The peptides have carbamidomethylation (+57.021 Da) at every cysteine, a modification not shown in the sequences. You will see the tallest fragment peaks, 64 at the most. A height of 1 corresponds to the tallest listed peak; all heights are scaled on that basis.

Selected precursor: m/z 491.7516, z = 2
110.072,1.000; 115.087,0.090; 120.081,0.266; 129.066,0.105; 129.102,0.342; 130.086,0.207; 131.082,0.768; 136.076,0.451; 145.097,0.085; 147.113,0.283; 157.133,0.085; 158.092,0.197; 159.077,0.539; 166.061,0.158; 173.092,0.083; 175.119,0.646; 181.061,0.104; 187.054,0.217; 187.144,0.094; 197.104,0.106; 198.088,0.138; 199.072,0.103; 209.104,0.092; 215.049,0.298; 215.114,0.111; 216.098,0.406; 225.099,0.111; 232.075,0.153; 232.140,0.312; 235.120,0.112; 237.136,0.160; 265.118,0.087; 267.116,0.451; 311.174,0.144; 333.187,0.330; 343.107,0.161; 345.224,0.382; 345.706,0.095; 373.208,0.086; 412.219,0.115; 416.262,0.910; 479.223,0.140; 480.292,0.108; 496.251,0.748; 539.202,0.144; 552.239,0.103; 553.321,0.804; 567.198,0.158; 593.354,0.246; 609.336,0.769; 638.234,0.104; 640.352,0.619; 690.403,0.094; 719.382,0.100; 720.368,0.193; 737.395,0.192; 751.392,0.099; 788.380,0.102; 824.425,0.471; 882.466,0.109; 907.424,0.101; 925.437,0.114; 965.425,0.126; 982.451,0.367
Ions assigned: 175.119 y1 +R | 333.187 y3 +SA | 496.251 y4 +Y | 609.336 y5 +L | 737.395 y6 +Q | 824.425 y7 +S | 159.077 b2 +SA | 158.092 y1-NH3 | 479.223 y4-NH3 | 719.382 y6-H2O | 720.368 y6-NH3 | 131.082 a2 | 136.076 imm(Y)
Proposed sequence: SASQLYSAR [near certain, 99%]
Precursor mass error: +0.7 ppm
Intensity explained: 33%
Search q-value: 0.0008
Precursor neutral mass: 981.489 Da
Order taken from the database: S1-A2, S7-A8

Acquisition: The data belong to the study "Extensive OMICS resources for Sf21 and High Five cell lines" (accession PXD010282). Species in the dataset: Spodoptera frugiperda and Trichoplusia ni. Sample conditions: strain: Sf21; material: cells; extract: tryptic peptides, high pH reversed-phase prefractionated; method: MaxQuant Andromeda peak list, HCD FTMS. Digestion: trypsin. Processing: isotope clusters collapsed and converted to charge 1; other peaks left as measured.